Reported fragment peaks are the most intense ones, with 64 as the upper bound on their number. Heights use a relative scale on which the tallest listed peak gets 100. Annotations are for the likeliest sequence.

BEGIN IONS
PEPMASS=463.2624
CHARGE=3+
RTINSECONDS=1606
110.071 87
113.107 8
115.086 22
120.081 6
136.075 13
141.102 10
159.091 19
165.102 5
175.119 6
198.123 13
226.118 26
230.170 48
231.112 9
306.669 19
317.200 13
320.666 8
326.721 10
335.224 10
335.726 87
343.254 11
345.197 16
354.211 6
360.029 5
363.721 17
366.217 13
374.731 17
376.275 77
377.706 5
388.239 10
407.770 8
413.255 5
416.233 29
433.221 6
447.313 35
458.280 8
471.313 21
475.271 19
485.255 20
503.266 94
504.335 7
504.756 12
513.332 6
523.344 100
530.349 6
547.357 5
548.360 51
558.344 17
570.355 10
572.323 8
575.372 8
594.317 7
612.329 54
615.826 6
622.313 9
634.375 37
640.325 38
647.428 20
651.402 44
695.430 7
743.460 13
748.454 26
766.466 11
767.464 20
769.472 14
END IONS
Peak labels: 110.071 is imm H | 120.081 is imm F | 198.123 is int. PQ-CO | 226.118 is int. PQ | 230.170 is tag ion | 317.200 is a1 | 320.666 is b4^2 | 345.197 is b1 | 366.217 is y4-NH3^2 | 374.731 is y4^2 | 376.275 is y1 | 388.239 is a2 | 416.233 is b2 | 433.221 is b6^2 | 475.271 is a3 | 485.255 is b3-H2O | 503.266 is b3 | 523.344 is y2 | 612.329 is a4 | 622.313 is b4-H2O | 634.375 is y3-NH3 | 640.325 is b4 | 651.402 is y3 | 748.454 is y4
Proposed peptide: [TMT6plex]-DASHPQFK[TMT6plex]
Conf.: 99%
Alternative assignments: none
Modifications: a TMT 6/10/11-plex tag on the N-terminus and a TMT 6/10/11-plex tag on K8 | Calculated monoisotopic mass: 1386.7661 Da | Share of listed intensity explained: 59% | Backbone bonds with an ion: 7 of 7 | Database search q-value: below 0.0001 | Precursor neutral mass: 1386.765 Da

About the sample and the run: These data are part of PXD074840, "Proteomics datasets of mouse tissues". organism=Mus musculus. The sample: strain: C57BL/6N; sex: male and female mixed in TMT set. Protease for the digest: trypsin. Spectra from Orbitrap Exploris 240, fragmentation method HCD.